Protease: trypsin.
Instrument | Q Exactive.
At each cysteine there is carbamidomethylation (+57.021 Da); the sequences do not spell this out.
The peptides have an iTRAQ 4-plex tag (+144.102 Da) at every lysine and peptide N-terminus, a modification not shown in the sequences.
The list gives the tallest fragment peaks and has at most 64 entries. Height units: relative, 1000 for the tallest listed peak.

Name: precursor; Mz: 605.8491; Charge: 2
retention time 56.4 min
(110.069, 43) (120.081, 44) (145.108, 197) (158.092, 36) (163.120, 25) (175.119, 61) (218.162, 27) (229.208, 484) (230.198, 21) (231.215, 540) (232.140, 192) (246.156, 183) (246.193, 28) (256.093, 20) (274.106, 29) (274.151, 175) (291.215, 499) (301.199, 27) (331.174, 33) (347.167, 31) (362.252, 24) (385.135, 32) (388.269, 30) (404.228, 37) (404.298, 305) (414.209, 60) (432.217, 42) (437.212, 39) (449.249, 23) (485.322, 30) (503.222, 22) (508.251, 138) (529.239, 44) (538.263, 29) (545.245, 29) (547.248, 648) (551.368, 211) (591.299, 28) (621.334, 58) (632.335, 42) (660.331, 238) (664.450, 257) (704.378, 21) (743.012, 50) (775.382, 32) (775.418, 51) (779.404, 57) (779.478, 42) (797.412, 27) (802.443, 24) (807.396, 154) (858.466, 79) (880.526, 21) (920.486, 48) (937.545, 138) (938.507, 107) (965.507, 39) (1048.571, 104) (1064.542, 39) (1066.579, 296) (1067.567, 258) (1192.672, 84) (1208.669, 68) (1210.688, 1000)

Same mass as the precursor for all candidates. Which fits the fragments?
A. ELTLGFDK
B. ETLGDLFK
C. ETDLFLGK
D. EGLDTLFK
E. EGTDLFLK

E (EGTDLFLK).

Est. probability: 99%
What each peak is:
120.081 imm. F
145.108 tag ion
246.156 a1
274.151 b1
291.215 y1
331.174 b2
404.228 a3
404.298 y2
414.209 b3-H2O
432.217 b3
529.239 b4-H2O
547.248 b4
551.368 y3
632.335 a5
660.331 b5
664.450 y4
779.404 a6
779.478 y5
807.396 b6
880.526 y6
920.486 b7
937.545 y7
1210.688 prec